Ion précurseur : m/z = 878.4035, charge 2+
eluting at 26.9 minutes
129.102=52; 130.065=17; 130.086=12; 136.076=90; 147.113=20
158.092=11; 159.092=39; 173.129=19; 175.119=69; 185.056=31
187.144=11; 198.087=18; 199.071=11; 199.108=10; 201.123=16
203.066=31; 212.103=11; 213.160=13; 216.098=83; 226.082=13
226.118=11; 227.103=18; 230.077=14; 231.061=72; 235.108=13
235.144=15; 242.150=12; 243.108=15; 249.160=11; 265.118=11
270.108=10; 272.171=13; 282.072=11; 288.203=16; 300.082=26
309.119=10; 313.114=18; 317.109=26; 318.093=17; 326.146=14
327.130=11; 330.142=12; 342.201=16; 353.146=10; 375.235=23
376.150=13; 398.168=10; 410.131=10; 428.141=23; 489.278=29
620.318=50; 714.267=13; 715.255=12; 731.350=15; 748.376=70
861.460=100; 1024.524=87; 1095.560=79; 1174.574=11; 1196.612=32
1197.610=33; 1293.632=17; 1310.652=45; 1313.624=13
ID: DDSQNTAYLQMNSLR
Conf.: 50%
Could also be: DNSENTAYLQMNSLR, probability 45%
Measured neutral mass: 1754.792 Da
Explained peaks under the best match:
- imm. Y, 136.076
- y1-NH3+, 158.092
- int SL-CO, 173.129
- y1+, 175.119
- int SQ-H2O, 198.087
- int SL, 201.123
- a2+, 203.066
- int SQ, 216.098
- b2+, 231.061
- int AY, 235.108
- int LQ, 242.150
- int QN, 243.108
- y2+, 288.203
- b3-H2O+, 300.082
- b3+, 318.093
- int SQN, 330.142
- y3+, 375.235
- b4-H2O+, 428.141
- y4+, 489.278
- y5+, 620.318
- b7-H2O+, 714.267
- b7-NH3+, 715.255
- y6-NH3+, 731.350
- y6+, 748.376
- y7+, 861.460
- y8+, 1024.524
- y9+, 1095.560
- y10+, 1196.612
- y10+ 13C, 1197.610
- y11-NH3+, 1293.632
- y11+, 1310.652

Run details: enzyme=trypsin. Note that the data were acquired on Q Exactive with HCD fragmentation.